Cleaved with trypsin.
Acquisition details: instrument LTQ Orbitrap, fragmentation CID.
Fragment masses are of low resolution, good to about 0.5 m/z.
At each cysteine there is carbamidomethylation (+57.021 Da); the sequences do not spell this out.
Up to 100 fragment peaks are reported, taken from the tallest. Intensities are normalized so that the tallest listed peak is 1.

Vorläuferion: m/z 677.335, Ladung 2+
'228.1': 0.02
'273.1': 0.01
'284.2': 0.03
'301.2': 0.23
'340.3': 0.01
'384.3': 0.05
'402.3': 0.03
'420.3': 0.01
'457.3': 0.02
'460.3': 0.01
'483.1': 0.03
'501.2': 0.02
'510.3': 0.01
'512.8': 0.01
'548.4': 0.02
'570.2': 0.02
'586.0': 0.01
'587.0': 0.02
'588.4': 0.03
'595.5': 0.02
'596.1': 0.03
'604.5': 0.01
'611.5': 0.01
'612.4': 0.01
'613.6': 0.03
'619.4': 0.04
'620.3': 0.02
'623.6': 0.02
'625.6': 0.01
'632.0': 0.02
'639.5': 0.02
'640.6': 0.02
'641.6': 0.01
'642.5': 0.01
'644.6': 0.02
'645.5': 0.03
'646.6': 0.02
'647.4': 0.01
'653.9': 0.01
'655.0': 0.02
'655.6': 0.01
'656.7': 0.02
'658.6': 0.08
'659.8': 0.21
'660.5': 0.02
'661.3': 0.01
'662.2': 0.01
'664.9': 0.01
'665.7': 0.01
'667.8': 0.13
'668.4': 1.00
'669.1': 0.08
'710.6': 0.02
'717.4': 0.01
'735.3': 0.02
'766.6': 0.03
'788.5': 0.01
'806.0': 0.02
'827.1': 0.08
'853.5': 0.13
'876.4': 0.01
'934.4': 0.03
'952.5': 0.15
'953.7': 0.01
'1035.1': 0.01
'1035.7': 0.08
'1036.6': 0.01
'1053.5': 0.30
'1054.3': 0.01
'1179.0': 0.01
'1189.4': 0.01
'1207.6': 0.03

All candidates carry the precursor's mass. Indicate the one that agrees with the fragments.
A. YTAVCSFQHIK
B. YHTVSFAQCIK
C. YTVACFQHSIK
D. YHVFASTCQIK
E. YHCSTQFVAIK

B fits best. A count of matched b and y ions gives 4 for A, 17 for B, 5 for C, 7 for D and 7 for E.

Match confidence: 0.99
Ions assigned: parent-H2O++ at 668.4, y9 at 1053.5, b2 at 301.2, y8 at 952.5, y7 at 853.5, y9-H2O at 1035.7, b3-H2O at 384.3, y5 at 619.4, b10 at 1207.6, b5 at 588.4, y6 at 766.6, b2-NH3 at 284.2, b4-H2O at 483.1, y10-H2O++ at 587.0, b6 at 735.3, b4 at 501.2, y5 isotope at 620.3, y8 isotope at 953.7, y9 isotope at 1054.3